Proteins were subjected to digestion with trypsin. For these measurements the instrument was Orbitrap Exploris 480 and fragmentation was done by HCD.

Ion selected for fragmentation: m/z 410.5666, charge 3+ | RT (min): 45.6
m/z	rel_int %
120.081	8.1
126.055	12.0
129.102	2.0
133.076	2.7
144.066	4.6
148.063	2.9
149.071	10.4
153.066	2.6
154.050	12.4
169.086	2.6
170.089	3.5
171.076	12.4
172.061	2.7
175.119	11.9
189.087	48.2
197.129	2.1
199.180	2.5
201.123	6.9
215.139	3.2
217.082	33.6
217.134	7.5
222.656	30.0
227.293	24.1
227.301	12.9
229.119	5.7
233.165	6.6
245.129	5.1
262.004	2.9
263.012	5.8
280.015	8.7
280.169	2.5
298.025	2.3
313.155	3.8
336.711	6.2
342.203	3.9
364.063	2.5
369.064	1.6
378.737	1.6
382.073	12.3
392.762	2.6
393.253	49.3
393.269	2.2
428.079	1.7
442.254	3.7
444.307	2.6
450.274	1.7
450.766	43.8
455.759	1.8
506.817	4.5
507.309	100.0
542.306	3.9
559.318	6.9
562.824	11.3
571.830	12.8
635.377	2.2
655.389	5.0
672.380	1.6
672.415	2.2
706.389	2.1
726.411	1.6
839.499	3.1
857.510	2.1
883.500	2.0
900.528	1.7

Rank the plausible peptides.
1. SEIDLLN[Deamidated]IRR: secure

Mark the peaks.
y1 (175.12) | a2 (189.09) | int. ID-CO (201.12) | b2 (217.08) | y3^2 (222.66) | int. ID (229.12) | y4^2 (280.17) | y5^2 (336.71) | int. IDL (342.20) | y6^2 (393.25) | y7-NH3^2 (442.25) | y3 (444.31) | y7^2 (450.77) | y8^2 (507.31) | y4-NH3 (542.31) | y9-H2O^2 (562.82) | y9^2 (571.83) | y5-NH3 (655.39) | y5 (672.42) | y7-NH3 (883.50) | y7 (900.53)

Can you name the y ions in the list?
y1, y3, y4, y5, y6, y7, y8 and y9.